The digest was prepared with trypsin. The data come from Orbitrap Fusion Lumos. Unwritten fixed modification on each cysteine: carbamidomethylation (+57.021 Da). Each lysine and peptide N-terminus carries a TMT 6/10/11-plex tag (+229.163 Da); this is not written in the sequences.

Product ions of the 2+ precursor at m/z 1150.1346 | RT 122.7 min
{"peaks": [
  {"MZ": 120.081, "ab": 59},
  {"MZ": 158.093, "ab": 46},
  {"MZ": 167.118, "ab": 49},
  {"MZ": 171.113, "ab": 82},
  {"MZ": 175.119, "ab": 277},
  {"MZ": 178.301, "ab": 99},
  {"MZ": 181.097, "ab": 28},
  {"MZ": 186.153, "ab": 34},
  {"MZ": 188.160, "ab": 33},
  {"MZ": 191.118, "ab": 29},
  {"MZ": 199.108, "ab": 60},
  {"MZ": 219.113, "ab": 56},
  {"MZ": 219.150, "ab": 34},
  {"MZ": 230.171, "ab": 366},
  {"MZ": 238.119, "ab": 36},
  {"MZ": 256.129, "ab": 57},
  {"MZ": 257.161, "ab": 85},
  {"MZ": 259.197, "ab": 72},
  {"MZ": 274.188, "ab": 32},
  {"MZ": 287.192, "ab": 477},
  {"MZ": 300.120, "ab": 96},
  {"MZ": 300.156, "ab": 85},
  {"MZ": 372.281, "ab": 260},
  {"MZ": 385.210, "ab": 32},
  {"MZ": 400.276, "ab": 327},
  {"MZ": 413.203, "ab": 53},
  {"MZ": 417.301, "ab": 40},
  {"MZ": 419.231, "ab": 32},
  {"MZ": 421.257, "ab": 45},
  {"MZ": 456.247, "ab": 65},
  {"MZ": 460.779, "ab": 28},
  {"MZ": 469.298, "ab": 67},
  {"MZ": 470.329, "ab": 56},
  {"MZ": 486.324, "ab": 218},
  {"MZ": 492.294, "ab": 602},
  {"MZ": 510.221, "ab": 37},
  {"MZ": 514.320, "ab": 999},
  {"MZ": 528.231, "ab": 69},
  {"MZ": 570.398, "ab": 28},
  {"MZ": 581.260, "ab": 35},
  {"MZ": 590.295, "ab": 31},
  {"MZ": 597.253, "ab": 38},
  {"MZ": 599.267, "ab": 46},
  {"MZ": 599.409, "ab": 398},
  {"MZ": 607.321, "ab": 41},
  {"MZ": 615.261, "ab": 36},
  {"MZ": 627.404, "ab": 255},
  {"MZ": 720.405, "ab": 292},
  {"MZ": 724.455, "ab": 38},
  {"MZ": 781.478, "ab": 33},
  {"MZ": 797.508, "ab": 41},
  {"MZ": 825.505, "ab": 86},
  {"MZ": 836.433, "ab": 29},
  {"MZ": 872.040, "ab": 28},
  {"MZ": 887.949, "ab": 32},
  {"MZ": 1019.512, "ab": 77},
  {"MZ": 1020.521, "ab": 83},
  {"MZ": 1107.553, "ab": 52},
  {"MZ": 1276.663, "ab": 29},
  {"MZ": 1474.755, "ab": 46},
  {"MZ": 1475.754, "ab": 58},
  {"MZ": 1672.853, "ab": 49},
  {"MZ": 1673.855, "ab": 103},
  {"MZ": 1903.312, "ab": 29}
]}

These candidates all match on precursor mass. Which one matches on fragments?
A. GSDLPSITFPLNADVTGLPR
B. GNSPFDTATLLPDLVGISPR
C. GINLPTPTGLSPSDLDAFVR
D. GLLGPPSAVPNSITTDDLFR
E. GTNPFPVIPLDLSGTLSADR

C
Number of matched b and y ions: 2 for A, 3 for B, 16 for C, 3 for D and 2 for E.

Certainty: 99%
Labelled peaks: b3 (514.320), y4 (492.294), b1 (287.192), a4 (599.409), tag ion (230.171), b2 (400.276), y6 (720.405), y1 (175.119), a2 (372.281), b4 (627.404), a3 (486.324), int. PSD (300.120), b6 (825.505), y2-17 (257.161), int. TPT (300.156), y9 iso1 (1020.521), int. GL (171.113), y9 (1019.512), a1 (259.197), int. PSDLD (528.231), int. PTGLS (456.247), int. PT (199.108), immonium F (120.081), y14 iso1 (1475.754), int. PTG (256.129), int. AF (219.113), int. PSDL (413.203), y16 (1672.853), y1-17 (158.093), int. PSDLDA (599.267), y14 (1474.755), y3 (421.257), a6 (797.508), y5 (607.321), b5 (724.455), int. PTG-18 (238.119), y2 (274.188), int. LSPS (385.210), y5-17 (590.295), y12 (1276.663), int. AF-28 (191.118), int. PT-18 (181.097)